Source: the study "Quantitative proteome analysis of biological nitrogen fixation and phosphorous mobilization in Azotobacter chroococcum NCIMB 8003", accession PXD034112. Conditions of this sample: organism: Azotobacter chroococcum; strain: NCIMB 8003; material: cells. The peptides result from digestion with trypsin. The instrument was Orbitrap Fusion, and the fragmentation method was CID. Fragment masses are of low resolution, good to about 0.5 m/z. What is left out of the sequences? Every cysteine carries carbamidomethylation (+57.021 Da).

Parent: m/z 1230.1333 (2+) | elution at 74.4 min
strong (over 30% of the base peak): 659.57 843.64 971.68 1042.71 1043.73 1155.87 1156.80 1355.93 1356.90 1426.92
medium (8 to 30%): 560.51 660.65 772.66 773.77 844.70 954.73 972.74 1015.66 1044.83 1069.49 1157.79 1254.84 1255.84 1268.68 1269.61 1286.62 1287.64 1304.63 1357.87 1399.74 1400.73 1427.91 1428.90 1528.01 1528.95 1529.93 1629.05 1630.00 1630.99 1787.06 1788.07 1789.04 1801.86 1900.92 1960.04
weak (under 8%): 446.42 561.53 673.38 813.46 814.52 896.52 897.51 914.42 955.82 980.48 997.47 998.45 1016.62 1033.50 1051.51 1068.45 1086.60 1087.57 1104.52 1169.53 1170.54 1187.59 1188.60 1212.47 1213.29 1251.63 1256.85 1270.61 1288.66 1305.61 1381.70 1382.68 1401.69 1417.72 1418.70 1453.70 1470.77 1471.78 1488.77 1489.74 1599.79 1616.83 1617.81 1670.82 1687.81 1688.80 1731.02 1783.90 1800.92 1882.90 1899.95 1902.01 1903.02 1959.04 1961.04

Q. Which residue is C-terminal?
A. It is lysine (K).

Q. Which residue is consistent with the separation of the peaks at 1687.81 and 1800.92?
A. With a residue mass of 113.08, leucine or isoleucine (L/I) matches the gap of 113.11.

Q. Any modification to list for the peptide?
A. No, nothing to report.

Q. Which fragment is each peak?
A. {"446.42": "y4", "560.51": "y5", "561.53": "y5 M+1", "659.57": "y6", "660.65": "y6 M+1", "673.38": "b7", "772.66": "y7", "773.77": "y7 M+1", "813.46": "b9-H2O", "843.64": "y8", "844.70": "y8 M+1", "914.42": "b10-H2O", "954.73": "y9-NH3", "955.82": "y9-NH3 M+1", "971.68": "y9", "972.74": "y9 M+1", "1015.66": "y21++ or b11-H2O", "1033.50": "b11", "1042.71": "y10", "1043.73": "y10 M+1", "1086.60": "b12-H2O", "1104.52": "b12", "1155.87": "y11", "1156.80": "y11 M+1", "1187.59": "b13-H2O", "1254.84": "y12", "1255.84": "y12 M+1", "1286.62": "b14-H2O", "1287.64": "b14-NH3", "1288.66": "b14-NH3 M+1", "1304.63": "b14", "1305.61": "b14 M+1", "1355.93": "y13", "1356.90": "y13 M+1", "1399.74": "b15-H2O", "1400.73": "b15-NH3", "1401.69": "b15-NH3 M+1", "1417.72": "b15", "1418.70": "b15 M+1", "1426.92": "y14", "1427.91": "y14 M+1", "1470.77": "b16-H2O", "1471.78": "b16-NH3", "1488.77": "b16", "1489.74": "b16 M+1", "1528.01": "y15", "1528.95": "y15 M+1", "1599.79": "b17-NH3", "1616.83": "b17", "1617.81": "b17 M+1", "1629.05": "y16", "1630.00": "y16 M+1", "1670.82": "b18-NH3", "1687.81": "b18", "1688.80": "b18 M+1", "1783.90": "b19-NH3", "1787.06": "y18", "1800.92": "b19", "1899.95": "b20"}

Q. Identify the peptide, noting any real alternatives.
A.
1. ANDEAGDGTTTATVLAQAIVNEGLK (prob. 99%)

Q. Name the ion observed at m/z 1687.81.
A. For m/z 1687.81, the assignment is b18: the first 18 residues (ANDEAGDGTTTATVLAQA), charge 1+.

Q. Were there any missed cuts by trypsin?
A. No missed sites.

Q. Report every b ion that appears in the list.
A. b7, b11, b12, b14, b15, b16, b17, b18, b19 and b20.

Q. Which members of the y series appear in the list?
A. y4, y5, y6, y7, y8, y9, y10, y11, y12, y13, y14, y15, y16 and y18.